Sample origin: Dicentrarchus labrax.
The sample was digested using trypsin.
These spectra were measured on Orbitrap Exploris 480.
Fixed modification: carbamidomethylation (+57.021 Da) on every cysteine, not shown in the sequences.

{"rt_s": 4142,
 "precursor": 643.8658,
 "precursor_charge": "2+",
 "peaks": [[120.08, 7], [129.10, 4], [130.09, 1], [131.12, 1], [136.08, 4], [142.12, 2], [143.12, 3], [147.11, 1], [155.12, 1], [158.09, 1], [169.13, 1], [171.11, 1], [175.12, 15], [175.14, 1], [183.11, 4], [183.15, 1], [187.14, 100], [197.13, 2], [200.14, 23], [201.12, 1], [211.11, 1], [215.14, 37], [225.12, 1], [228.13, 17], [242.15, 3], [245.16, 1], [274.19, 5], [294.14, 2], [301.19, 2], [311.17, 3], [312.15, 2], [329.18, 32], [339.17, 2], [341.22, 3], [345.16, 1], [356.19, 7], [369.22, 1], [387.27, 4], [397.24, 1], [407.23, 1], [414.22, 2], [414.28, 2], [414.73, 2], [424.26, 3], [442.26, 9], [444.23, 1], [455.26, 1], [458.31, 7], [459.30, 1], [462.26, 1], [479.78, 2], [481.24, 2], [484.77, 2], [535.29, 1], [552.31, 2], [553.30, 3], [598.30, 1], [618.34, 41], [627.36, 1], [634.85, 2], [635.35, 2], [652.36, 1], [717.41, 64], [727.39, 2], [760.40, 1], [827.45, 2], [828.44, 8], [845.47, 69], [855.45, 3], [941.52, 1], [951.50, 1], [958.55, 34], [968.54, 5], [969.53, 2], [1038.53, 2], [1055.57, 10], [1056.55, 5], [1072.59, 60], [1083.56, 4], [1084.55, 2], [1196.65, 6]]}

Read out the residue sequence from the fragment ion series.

With m/z 643.8658 and charge 2+, the precursor has a neutral mass of 1285.717 Da.

y series read C-terminus first; origin at water plus a proton (19.018):
y1 175.12: +156.10 = R
y2 274.19: +99.07 = V
y3 387.27: +113.08 = L/I
y4 458.31: +71.04 = A
y5 618.34: +160.03 = C(+57.02)
y6 717.41: +99.07 = V
y7 845.47: +128.06 = Q
y8 958.55: +113.08 = L/I
y9 1072.59: +114.04 = N
Delta (MH+ - last y): 214.13 = possibly L/I + T (order not shown)

b ions, from the N-terminus, starting at a proton (1.007):
b2 215.14: +214.13 = possibly L/I + T (order not shown)
b3 329.18: +114.04 = N
b4 442.26: +113.08 = L/I

These steps get as far as [214.13 Da]NLQVCALVR, leaving the gaps open. Mass does not tell L from I, so L stands for either.

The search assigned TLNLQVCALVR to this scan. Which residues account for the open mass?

TL weighs 214.132, for the gap of 214.13.
The peptide's calculated mass is 1285.718 Da.

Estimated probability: 0.99
Peak assignments:
158.09,y1-NH3
175.12,y1
187.14,a2
197.13,b2-H2O
200.14,internal LN-CO
215.14,b2
228.13,internal LN
242.15,internal LQ
274.19,y2
301.19,a3
311.17,b3-H2O
312.15,b3-NH3
329.18,b3
341.22,internal LNL
345.16,internal CAL
356.19,internal NLQ
387.27,y3
424.26,b4-H2O
442.26,b4
444.23,internal VCAL
455.26,internal NLQV
458.31,y4
479.78,y8^2+
552.31,b5-H2O
553.30,b5-NH3
618.34,y5
635.35,precursor-NH3^2+
652.36,b6-NH3
717.41,y6
828.44,y7-NH3
845.47,y7
941.52,y8-NH3
958.55,y8
1055.57,y9-NH3
1072.59,y9